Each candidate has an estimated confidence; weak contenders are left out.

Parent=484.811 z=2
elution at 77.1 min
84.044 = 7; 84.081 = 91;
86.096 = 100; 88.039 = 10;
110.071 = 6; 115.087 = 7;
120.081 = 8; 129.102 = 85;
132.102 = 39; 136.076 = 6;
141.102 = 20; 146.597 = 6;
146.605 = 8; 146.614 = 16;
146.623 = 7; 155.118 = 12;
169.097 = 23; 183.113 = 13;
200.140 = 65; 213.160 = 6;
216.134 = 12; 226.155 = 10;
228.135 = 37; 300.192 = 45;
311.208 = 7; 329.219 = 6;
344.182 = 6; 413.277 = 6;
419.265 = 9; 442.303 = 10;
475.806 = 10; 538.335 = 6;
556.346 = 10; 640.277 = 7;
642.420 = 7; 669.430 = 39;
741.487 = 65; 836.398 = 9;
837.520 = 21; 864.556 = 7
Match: NLSKILPAL
Confidence: high
Runners-up: KAKEVLPAI, very low
Different peptides fit this precursor.
Calculated mass: 967.6066 Da
Intensity explained: 72%
Species: Homo sapiens
Fragment matches for the leading candidate:
84.044 = 7 <none>; 84.081 = 91 <imm(K-NH3)>;
86.096 = 100 <imm(L/I)>; 88.039 = 10 <none>;
110.071 = 6 <none>; 115.087 = 7 <none>;
120.081 = 8 <none>; 129.102 = 85 <none>;
132.102 = 39 <y_1>; 136.076 = 6 <none>;
141.102 = 20 <PA-CO internal>; 146.597 = 6 <none>;
146.605 = 8 <none>; 146.614 = 16 <none>;
146.623 = 7 <none>; 155.118 = 12 <none>;
169.097 = 23 <PA internal>; 183.113 = 13 <none>;
200.140 = 65 <a_2>; 213.160 = 6 <none>;
216.134 = 12 <SK internal>; 226.155 = 10 <none>;
228.135 = 37 <b_2>; 300.192 = 45 <y_3>;
311.208 = 7 <LSK-H2O internal>; 329.219 = 6 <LSK internal>;
344.182 = 6 <none>; 413.277 = 6 <y_4>;
419.265 = 9 <b_8 2+>; 442.303 = 10 <LSKI internal>;
475.806 = 10 <p-H2O 2+>; 538.335 = 6 <b_5-H2O>;
556.346 = 10 <b_5>; 640.277 = 7 <none>;
642.420 = 7 <none>; 669.430 = 39 <b_6>;
741.487 = 65 <y_7>; 836.398 = 9 <none>;
837.520 = 21 <b_8>; 864.556 = 7 <none>

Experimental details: The sample is from Homo sapiens. Sample conditions: run type: fraction series; strain: SK-N-MC expressing HLA-A*02:01; material: cells; health: Ewing sarcoma; treatment: interferon gamma; dose: 100 IU/mL; time: 24 h; extract: HLA class I peptides (bb7.2 immunoprecipitation); fraction: 9. No digest: the peptides were measured without adding a protease. The measurements used Orbitrap Fusion as the mass spectrometer and HCD for fragmentation.